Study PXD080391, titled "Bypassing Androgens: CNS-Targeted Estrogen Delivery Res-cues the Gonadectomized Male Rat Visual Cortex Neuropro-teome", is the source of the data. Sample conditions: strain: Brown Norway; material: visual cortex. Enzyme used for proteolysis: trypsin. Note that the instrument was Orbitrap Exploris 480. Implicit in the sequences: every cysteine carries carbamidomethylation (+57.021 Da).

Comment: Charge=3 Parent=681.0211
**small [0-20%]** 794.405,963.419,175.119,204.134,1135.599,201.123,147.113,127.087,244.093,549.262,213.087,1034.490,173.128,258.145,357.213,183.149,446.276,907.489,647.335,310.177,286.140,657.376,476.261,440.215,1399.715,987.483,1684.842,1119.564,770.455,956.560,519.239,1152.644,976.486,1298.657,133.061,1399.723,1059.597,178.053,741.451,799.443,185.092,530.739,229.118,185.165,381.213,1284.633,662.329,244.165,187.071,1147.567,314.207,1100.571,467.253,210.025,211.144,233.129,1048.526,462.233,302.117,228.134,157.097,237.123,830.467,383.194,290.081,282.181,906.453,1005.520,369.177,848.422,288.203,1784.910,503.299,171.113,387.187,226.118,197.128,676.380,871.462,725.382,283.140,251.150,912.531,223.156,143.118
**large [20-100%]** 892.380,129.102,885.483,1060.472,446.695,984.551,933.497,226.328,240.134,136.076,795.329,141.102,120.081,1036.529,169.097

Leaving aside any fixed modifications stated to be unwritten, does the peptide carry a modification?
No modifications to list.

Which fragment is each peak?
- 147.113: y1 +K
- 204.134: y2 +G
- 519.239: y5 +DAE
- 647.335: y6 +K
- 794.405: y7 +F
- 907.489: y8 +L
- 1036.529: y9 +E
- 1135.599: y10 +V
- 1298.657: y11 +Y
- 1399.715: y12 +T
- 1684.842: y15 +GEV
- 258.145: b2 +EK
- 357.213: b3 +V
- 906.453: b8
- 1005.520: b9 +V
- 129.102: y1-H2O
- 387.187: y4-NH3
- 240.134: b2-H2O
- 725.382: b7-H2O
- 286.140: int. VGE
- 120.081: imm F
- 136.076: imm Y

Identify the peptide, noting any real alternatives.
EKVGEVTYVELFKDAEGK (confident, 99%)
Apparently also in the isolation window: KGFIGPGIDVPAPDMSTGER (3+, m/z 682.01): y1 175.119, b4 446.276, y4 462.233, b5 503.299, y5 549.262, b7 657.376, b8 770.455, y7 795.329, b9 885.483, y8 892.380, y9 963.419, b10 984.551, y10 1060.472, b12 1152.644